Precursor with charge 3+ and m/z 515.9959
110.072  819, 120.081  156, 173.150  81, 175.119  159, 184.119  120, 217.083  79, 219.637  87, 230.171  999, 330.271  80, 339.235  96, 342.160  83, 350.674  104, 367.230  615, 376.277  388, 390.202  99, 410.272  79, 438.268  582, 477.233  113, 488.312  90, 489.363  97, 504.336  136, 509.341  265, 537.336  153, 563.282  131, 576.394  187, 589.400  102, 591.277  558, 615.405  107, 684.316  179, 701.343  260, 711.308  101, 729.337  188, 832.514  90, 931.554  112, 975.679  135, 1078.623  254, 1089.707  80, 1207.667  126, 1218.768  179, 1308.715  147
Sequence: GTK[TMT6plex]VVGAQSLK[TMT6plex]
Estimated confidence: 85%
Other candidates: none of these (prob. 15%)
Modifications: a TMT 6/10/11-plex tag on K3 and a TMT 6/10/11-plex tag on K11; Mass error: +0.2 ppm; Intensity explained: 22%; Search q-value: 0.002; From protein: 6-phosphogluconate dehydrogenase, decarboxylating (PGD, P52209); Position in protein: 49-59; Organism: Homo sapiens; Neutral mass: 1544.966 Da
Peak annotations: intact tag at 230.171, y1 at 376.277, y2 at 489.363, y3 at 576.394, b4 at 615.405, y6 at 832.514

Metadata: The biological material was derived from Homo sapiens. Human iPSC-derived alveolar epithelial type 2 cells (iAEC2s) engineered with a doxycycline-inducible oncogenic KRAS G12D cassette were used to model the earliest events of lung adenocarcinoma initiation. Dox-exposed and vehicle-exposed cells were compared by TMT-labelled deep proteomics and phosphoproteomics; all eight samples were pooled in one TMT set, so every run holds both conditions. The sample: strain: iPSC line with NKX2-1 GFP and SFTPC tdTomato reporters; material: iPSC-derived alveolar epithelial type 2 cells; genotype: doxycycline-inducible KRAS G12D in AAVS1; extract: whole proteome; tmt mix: doxycycline vs vehicle. The proteins underwent trypsin digestion. Acquisition was done on Q Exactive HF-X. Multiply charged fragments may be listed at their singly charged m/z, since the data were charge-deconvoluted.